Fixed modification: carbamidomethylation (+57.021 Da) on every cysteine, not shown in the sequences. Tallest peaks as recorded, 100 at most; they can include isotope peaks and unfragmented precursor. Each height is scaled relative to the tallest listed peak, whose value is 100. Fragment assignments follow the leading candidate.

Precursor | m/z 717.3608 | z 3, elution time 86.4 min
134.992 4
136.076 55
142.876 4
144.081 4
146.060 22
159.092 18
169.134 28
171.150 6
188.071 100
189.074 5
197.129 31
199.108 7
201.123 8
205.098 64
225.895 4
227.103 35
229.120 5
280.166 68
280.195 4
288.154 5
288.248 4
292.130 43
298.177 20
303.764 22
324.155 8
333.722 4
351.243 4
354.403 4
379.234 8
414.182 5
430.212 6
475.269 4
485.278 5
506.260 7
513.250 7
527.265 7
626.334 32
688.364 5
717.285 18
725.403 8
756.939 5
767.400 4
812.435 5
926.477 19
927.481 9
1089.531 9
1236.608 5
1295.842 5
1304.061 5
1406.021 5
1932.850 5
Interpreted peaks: [(205.10, "y1 +W"), (292.13, "y2 +S"), (688.36, "y6"), (197.13, "b2 +VP"), (513.25, "b5 +VGC"), (626.33, "b6 +L"), (725.40, "b7 +V"), (812.44, "b8 +S"), (926.48, "b9 +N"), (1089.53, "b10 +Y"), (1236.61, "b11 +F"), (169.13, "a2"), (199.11, "internal-PE-CO"), (201.12, "internal-VT"), (227.10, "internal-PE"), (280.17, "internal-PVT-H2O"), (288.15, "internal-TVS"), (298.18, "internal-PVT"), (324.16, "internal-PEP"), (414.18, "internal-PVGC"), (430.21, "internal-VGCL"), (527.27, "internal-PVGCL"), (136.08, "imm(Y)"), (159.09, "imm(W)"), (927.48, "b9 iso1")]
Best candidate: VPVGCLVSNYFPEPVTVSW
Estimated confidence: high
Competing matches: none found
PTMs: only the fixed ones | Formula: C101H148N22O28S | Calculated monoisotopic mass: 2149.0554 Da | Bonds covered: 11 of 18 | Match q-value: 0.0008 | From protein: Immunoglobulin heavy constant mu (IGHM, H9GZQ9) | Protein positions: 152-170 | Taxon: Equus caballus | Termini: one end was not made by the enzyme

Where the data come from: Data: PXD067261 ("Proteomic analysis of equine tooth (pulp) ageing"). The sample derives from Equus caballus. Recorded for this sample: material: dental pulp of cheek tooth; extract: guanidine hydrochloride extract. Proteins were proteolysed with trypsin. Which instrument? Q Exactive HF.